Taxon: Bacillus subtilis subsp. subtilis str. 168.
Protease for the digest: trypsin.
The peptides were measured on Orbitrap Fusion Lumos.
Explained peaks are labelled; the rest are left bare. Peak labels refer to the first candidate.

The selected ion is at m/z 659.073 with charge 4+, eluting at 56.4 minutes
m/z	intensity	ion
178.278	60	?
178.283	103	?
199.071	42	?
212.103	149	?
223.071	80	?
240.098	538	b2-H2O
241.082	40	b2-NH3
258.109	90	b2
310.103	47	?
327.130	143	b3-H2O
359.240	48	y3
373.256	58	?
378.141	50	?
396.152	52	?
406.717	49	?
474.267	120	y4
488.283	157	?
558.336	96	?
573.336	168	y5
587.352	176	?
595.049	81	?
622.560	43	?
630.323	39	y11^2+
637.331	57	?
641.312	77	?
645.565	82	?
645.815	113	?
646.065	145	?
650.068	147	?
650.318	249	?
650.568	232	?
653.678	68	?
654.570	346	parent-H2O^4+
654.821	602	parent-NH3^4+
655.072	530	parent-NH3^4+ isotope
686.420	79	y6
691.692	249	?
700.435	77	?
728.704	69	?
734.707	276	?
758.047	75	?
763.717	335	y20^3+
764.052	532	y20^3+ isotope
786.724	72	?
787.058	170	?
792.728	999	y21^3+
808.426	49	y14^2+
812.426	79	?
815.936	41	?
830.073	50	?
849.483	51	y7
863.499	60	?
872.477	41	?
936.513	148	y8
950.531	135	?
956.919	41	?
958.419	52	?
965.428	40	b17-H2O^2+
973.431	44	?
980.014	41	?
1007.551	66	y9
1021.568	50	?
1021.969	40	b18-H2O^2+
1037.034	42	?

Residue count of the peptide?
It has 23 residues.

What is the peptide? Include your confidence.
EQSTENSEIKIDDHASYIVDLAR (prob. 0.99)

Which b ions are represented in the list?
b2.

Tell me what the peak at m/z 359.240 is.
That peak, m/z 359.240, is y3: the last 3 residues (LAR), charge 1+.

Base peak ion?
That peak, m/z 792.728, is y21^3+: the last 21 residues (STENSEIKIDDHASYIVDLAR), charge 3+.

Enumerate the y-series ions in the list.
y3, y4, y5, y6, y7, y8, y9, y11, y14, y20 and y21.